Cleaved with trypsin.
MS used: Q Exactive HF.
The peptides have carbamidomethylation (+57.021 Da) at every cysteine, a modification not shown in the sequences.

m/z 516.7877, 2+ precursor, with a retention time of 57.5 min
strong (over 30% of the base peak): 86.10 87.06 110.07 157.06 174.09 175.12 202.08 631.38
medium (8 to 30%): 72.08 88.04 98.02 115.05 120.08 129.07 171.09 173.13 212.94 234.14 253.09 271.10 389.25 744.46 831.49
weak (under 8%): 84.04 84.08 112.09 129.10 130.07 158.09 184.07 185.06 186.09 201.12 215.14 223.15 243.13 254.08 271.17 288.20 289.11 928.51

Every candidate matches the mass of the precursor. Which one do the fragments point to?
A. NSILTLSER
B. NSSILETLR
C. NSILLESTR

Selected: B, NSSILETLR. Matched ions (b and y): 3 for A, 8 for B and 3 for C.

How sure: confident
Peaks accounted for:
175.12	y1
288.20	y2
389.25	y3
631.38	y5
744.46	y6
831.49	y7
202.08	b2
289.11	b3
158.09	y1-NH3
271.17	y2-NH3
184.07	b2-H2O
185.06	b2-NH3
271.10	b3-H2O
87.06	a1
174.09	a2
173.13	int(SI-CO)
201.12	int(SI)
215.14	int(TL)
243.13	int(LE)
84.04	immonium E-H2O
86.10	immonium L/I
112.09	immonium R-NH3